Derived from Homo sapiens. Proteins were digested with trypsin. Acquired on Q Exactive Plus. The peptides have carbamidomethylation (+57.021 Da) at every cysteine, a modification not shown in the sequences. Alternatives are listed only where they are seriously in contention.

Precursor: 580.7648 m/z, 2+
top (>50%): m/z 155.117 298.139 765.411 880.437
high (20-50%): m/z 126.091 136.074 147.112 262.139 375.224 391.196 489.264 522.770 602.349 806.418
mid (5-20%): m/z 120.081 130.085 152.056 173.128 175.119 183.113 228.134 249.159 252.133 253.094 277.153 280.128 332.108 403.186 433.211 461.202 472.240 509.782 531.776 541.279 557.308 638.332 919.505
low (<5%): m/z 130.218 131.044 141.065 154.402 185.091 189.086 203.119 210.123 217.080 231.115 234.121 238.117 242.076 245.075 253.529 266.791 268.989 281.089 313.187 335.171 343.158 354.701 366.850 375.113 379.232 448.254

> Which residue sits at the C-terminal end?
K = lysine.

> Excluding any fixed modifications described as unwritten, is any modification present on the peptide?
Yes, the peptide has phosphorylation on S1.

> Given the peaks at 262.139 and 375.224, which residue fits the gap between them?
Gap of 113.085 observed, consistent with residue mass 113.084 for leucine or isoleucine (L/I).

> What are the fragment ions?
147.112 = y1, 262.139 = y2, 375.224 = y3, 489.264 = y4, 602.349 = y5, 765.411 = y6, 880.437 = y7, 281.089 = b2, 130.085 = y1-NH3, 472.240 = y4-NH3, 183.113 = b2-H3PO4, 298.139 = b3-H3PO4, 461.202 = b4-H3PO4, 253.094 = a2, 531.776 = p-H3PO4++, 228.134 = internal LN, 249.159 = internal YL-CO, 277.153 = internal YL, 343.158 = internal NLD, 391.196 = internal YLN, 136.074 = immonium Y

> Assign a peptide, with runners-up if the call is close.
S(+79.97)LDYLNLDK
Confidence: near certain, 99%

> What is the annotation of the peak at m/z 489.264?
The ion y4 accounts for m/z 489.264: the last 4 residues (NLDK), charge 1+.

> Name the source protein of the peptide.
Macrophage immunometabolism regulator (MACIR, Q96GV9), residues 167 to 175.

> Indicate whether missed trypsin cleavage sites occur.
Missed cleavages: none.

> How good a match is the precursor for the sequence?
Since the calculated m/z is 580.7654, the error works out to -1.0 ppm.